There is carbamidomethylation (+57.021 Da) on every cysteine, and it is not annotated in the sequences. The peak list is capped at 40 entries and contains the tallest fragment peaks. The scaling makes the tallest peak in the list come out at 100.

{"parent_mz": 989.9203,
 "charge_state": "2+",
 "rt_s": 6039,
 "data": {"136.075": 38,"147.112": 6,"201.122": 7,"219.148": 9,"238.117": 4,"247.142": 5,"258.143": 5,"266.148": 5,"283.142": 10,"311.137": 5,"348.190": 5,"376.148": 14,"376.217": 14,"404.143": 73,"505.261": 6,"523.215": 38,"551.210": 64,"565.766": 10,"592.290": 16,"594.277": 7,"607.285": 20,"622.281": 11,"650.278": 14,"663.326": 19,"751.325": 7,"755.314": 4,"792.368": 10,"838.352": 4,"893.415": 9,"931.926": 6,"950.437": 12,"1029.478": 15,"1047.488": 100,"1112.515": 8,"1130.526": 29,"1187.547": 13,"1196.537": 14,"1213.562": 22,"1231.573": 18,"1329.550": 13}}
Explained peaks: {"y1": 147.112, "y3": 376.217, "y4": 505.261, "y5": 592.290, "y6": 663.326, "y7": 792.368, "y8": 893.415, "y9": 950.437, "y10": 1047.488, "y12": 1329.550, "b3": 404.143, "b4": 551.210, "b5": 650.278, "b6": 751.325, "y2-NH3": 258.143, "y10-H2O": 1029.478, "y11-H3PO4": 1130.526, "y11-H3PO4 2+": 565.766, "y12-H3PO4": 1231.573, "a3": 376.148, "a4": 523.215, "a5": 622.281, "int. VT": 201.122, "int. FV-CO": 219.148, "int. FV": 247.142, "int. YF-CO": 283.142, "int. YF": 311.137, "int. FVT": 348.190, "Imm-Y": 136.075}
Top candidate: [Gln->pyro-Glu]-QEYFVTT[Phospho]PGTEASETQK (near certain, 99%)
Mods: cyclisation to pyroglutamate on the N-terminus and phosphorylation on T7 | Calculated monoisotopic mass: 1977.8245 Da | Precursor mass error: +0.8 ppm | Explained intensity: 84% | Bonds covered: 13 of 16 | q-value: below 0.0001 | Neutral mass: 1977.826 Da | Stretches of unproven order: Q1-Y3, T15-Q16

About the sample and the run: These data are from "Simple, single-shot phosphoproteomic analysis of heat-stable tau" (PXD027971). Species listed for the study: Macaca mulatta and Rattus norvegicus. Sample conditions: material: dorsolateral prefrontal cortex; time: 25.3 years of age; age group: aged; extract: heat-stable fraction, TiO2 phosphopeptide enrichment. Proteolysis was carried out with trypsin. Data were collected on Q Exactive.